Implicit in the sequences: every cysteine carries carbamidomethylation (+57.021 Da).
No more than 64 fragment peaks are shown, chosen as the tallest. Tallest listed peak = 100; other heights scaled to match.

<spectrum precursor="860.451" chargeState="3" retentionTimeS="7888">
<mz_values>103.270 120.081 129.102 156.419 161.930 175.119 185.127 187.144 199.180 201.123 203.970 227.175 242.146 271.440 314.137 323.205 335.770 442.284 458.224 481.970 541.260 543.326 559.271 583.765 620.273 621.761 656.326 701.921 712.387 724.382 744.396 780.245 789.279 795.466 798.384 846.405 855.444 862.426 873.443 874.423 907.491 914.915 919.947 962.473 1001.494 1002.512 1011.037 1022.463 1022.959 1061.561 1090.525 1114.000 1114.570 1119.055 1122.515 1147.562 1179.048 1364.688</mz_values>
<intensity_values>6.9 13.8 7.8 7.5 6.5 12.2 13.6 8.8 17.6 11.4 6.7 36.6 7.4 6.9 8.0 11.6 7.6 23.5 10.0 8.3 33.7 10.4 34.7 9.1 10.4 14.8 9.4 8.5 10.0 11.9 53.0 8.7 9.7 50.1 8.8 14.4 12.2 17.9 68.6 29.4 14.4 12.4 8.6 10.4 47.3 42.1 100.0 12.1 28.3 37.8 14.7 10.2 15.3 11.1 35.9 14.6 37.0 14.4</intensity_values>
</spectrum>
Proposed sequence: AN[Deamidated]SALTPPKPESGLTLQESNTPGLR (0.90)
Molecular formula: C110H183N31O40
Calculated monoisotopic mass: 2578.3239 Da
From protein: Specifically androgen-regulated gene protein (SARG, Q9BW04)
Species: Homo sapiens
Neutral mass: 2578.331 Da
Order taken from the database: A1-L5, P8-L16, S19-N20, T21-L24
Ions assigned: 175.119 -> y1 | 185.127 -> internal-AL | 314.137 -> internal-PES | 323.205 -> internal-PPK | 458.224 -> b5 | 541.260 -> b6-H2O | 543.326 -> y5 | 559.271 -> b6 | 656.326 -> b7 | 724.382 -> b15-H2O++ | 744.396 -> y7 | 873.443 -> y8 | 1001.494 -> y9 | 1011.037 -> y19++ | 1061.561 -> y20++

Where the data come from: The sample analysed here came from Homo sapiens. The sample: material: prostate tissue (FFPE radical prostatectomy); extract: whole cell protein extract, SAX fractionated; method: Super-SILAC spike-in reference, Q Exactive. Digestion was done with trypsin. Fragmentation technique: HCD.